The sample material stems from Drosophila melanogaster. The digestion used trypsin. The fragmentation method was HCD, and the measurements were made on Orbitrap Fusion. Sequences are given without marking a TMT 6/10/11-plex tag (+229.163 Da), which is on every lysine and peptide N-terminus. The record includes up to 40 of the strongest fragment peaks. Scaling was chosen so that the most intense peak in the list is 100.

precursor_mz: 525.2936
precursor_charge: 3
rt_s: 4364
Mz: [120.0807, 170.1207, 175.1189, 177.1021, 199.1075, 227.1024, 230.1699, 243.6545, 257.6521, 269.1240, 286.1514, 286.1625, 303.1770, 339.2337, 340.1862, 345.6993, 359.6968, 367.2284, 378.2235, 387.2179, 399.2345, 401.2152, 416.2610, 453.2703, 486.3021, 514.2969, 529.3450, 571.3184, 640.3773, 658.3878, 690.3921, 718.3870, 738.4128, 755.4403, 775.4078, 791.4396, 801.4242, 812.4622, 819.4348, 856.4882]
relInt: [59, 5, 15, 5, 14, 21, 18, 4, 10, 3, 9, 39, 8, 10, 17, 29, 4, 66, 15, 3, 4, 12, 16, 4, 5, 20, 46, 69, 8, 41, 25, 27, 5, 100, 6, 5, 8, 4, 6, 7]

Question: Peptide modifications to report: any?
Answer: None.

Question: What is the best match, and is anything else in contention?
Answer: HFGFTPELIQR
How sure: 99%

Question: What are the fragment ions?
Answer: 755.4403 is y6, 571.3184 is b3, 367.2284 is b1, 120.0807 is imm. F, 529.3450 is y4, 658.3878 is y5, 286.1625 is b3 2+, 718.3870 is b4, 690.3921 is a4, 227.1024 is internal-PE, 514.2969 is b2, 230.1699 is whole tag, 340.1862 is internal-PEL, 416.2610 is y3, 378.2235 is y6 2+, 175.1189 is y1, 199.1075 is internal-TP, 401.2152 is b5-H2O 2+, 257.6521 is b2 2+, 339.2337 is a1, 286.1514 is y2-NH3, 801.4242 is b5-H2O, 303.1770 is y2, 640.3773 is y5-H2O, 856.4882 is y7, 819.4348 is b5, 738.4128 is y6-NH3, 486.3021 is a2, 791.4396 is a5, 359.6968 is b4 2+, 453.2703 is internal-PELI, 399.2345 is y3-NH3

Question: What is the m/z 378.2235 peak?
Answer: m/z: 378.2235 | Ion: y6 2+ | Description: the last 6 residues (PELIQR), charge 2+